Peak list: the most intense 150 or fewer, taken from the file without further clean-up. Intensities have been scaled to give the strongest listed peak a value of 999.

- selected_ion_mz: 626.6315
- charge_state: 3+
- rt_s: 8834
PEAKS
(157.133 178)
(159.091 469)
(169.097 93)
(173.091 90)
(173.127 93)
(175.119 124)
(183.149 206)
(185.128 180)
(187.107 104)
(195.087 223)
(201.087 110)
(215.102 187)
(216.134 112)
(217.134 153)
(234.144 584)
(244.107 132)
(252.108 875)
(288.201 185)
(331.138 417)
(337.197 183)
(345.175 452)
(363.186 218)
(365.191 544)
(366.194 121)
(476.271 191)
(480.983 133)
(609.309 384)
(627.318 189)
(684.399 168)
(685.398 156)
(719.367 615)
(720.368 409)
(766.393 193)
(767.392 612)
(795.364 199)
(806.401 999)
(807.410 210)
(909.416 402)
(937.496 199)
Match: GHGIPFEGNYSGWLESK (0.99)
Chemical formula: C86H120N22O26; Theoretical neutral mass: 1876.8744 Da; Explained intensity: 69%; Backbone bonds with an ion: 10 of 16; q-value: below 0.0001; Precursor neutral mass: 1876.873 Da; Order not shown by the fragments: G1-H2, P5-F6, E7-N9, G12-W13, S16-K17
Annotated peaks: 159.091 [imm(W)], 173.091 [y3-H2O++], 195.087 [b2], 216.134 [y2-H2O], 234.144 [y2], 244.107 [internal-GW], 252.108 [b3], 331.138 [internal-SGW], 337.197 [a4], 345.175 [y3-H2O], 363.186 [y3], 365.191 [b4], 366.194 [b4 M+1], 476.271 [y4], 609.309 [b6], 719.367 [y6], 720.368 [y6 M+1], 806.401 [y7], 807.410 [y7 M+1], 909.416 [b9]

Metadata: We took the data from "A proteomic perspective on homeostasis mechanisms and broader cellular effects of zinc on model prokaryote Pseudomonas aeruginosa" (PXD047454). Organism(s): Pseudomonas aeruginosa PAO1. The sample: material: cells; medium: M9 minimal medium; time: 16 h (mid-log phase). enzyme=trypsin. Instrument for these spectra: Q Exactive.